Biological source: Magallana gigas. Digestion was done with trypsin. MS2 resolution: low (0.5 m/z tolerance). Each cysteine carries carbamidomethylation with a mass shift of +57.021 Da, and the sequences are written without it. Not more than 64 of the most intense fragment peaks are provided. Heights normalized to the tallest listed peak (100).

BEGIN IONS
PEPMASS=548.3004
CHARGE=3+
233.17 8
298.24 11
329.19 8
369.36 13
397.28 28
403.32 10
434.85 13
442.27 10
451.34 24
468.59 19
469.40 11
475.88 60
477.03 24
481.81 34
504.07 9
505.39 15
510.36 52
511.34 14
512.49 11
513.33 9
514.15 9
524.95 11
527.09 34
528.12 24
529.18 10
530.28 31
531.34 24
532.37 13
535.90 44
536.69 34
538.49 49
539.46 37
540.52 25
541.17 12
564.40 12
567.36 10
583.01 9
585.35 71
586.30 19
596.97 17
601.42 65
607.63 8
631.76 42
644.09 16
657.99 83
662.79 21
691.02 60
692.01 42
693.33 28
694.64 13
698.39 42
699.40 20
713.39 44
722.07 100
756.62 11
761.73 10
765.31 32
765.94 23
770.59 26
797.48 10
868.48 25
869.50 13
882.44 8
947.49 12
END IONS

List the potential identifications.
LSQILGHSDQLYIR (confident)

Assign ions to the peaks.
451.34 y3
564.40 y4
601.42 y10^2
657.99 y11^2
722.07 y12^2
481.81 y12^3
765.31 y13^2
329.19 b3
442.27 b4
596.97 b11^2

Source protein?
Tumor protein p53-inducible protein 11 (CGI_10027358, K1QLG2), residues 40 to 53; it is shared, with other genes numbering 3.

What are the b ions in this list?
b3, b4 and b11.